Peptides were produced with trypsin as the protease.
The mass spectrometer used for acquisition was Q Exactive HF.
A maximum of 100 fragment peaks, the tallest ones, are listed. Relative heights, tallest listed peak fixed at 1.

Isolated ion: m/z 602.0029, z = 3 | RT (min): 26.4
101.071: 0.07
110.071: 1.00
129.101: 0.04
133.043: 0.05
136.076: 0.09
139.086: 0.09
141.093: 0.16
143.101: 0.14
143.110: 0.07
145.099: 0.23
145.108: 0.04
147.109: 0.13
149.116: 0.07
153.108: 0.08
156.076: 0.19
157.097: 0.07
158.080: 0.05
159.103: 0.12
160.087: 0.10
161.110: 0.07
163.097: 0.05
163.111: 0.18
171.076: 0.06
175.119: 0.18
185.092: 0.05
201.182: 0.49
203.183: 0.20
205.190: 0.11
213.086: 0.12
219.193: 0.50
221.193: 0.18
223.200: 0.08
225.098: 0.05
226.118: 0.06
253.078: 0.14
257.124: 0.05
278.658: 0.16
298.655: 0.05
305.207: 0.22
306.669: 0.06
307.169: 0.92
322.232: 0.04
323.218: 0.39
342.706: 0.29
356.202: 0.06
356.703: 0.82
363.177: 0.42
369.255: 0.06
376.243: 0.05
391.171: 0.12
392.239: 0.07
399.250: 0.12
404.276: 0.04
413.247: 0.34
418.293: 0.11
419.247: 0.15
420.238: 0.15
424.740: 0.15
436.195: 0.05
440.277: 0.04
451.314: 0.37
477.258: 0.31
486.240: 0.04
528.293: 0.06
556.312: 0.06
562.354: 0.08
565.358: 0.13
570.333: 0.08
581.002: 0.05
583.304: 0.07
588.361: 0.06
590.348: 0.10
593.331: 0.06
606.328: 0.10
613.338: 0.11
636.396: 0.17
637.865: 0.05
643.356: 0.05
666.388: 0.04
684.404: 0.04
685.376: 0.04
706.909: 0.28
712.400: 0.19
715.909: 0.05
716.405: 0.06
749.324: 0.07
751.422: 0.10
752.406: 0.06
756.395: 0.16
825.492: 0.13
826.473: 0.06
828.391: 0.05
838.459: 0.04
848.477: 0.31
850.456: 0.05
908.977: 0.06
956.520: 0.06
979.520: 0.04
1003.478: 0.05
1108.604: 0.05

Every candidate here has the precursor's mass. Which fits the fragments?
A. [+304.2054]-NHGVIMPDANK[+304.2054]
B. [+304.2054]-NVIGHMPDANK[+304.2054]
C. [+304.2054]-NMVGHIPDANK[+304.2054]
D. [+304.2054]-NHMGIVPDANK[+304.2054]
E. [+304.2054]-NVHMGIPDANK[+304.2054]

Answer: A
Totals of matched b and y ions: 16 for A, 10 for B, 7 for C, 9 for D and 7 for E.

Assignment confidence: 0.99
Labelled peaks:
imm H 110.071
b2^2 278.658
b3-NH3^2 298.655
b3^2 307.169
b4^2 356.703
b5^2 413.247
y5^2 424.740
y1 451.314
b2 556.312
y2 565.358
b3 613.338
y3 636.396
a4 684.404
b4 712.400
y4 751.422
b5 825.492
y5 848.477
b6 956.520
y6 979.520